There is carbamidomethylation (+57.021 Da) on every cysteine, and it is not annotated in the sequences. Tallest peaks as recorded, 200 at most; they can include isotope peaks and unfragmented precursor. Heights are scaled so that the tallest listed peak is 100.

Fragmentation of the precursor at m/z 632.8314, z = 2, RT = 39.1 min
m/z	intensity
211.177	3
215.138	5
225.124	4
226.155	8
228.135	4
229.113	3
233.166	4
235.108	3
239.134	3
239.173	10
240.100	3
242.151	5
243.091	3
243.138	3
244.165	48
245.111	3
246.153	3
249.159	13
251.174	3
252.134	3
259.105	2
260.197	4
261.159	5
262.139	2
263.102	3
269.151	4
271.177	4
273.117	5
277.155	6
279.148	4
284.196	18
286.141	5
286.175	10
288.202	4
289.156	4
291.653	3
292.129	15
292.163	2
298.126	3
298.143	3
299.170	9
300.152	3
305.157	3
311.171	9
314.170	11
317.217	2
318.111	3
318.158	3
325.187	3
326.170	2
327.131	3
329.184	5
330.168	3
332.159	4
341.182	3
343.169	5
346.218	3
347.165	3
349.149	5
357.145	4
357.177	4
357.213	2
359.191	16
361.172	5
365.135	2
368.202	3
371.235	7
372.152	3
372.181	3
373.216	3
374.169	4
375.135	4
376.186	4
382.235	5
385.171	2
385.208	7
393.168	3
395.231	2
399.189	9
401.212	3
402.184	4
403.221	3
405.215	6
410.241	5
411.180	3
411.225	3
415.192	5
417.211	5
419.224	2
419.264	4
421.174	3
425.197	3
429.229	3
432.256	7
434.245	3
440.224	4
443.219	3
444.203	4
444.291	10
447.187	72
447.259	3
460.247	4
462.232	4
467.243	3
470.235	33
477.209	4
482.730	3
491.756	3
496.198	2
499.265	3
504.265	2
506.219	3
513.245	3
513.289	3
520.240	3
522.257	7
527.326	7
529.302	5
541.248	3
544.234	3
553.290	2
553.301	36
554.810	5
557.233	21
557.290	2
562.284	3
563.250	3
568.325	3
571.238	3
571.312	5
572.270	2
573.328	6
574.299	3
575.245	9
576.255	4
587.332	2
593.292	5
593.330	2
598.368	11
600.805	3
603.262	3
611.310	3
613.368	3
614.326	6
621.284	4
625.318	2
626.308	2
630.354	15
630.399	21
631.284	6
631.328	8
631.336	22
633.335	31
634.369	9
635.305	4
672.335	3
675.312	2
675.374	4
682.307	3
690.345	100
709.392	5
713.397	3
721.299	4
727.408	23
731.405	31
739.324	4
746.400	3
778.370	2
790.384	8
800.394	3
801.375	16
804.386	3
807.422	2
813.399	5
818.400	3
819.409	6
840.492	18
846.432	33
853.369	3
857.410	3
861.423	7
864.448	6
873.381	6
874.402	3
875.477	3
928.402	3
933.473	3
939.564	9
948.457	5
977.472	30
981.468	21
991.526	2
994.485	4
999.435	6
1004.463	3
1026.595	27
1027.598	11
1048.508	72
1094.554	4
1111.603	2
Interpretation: GLLYQPAYDPK [confident]
Mods: none
Molecular formula: C60H89N13O17
Error: -1.3 ppm
Intensity explained: 24%
Backbone bonds with an ion: 8 of 10
Precursor neutral mass: 1263.648 Da
Residues whose order the peaks leave open: G1-L2, P10-K11
Fragment ions:
690.35	y6
447.19	int PAYD
244.17	y2
981.47	y8
284.20	b3
359.19	y3
801.38	y7-NH3
226.16	y2-H2O
522.26	y4
405.22	int LYQ
593.29	y5
332.16	int PAY
419.26	a4
1094.55	y9
800.39	y7-H2O
818.40	y7
1004.46	b9-NH3
447.26	b4
672.34	y6-H2O
341.18	y3-H2O

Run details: The sample is from Arabidopsis thaliana. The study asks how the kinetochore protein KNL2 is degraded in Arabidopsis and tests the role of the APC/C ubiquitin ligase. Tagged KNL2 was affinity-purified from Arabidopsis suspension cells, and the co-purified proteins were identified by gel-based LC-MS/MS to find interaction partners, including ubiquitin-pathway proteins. Experimental condition: extract: IgG bead affinity purification, in-gel tryptic digest. Digestion of the proteins employed trypsin. Mass spectrometer: maXis.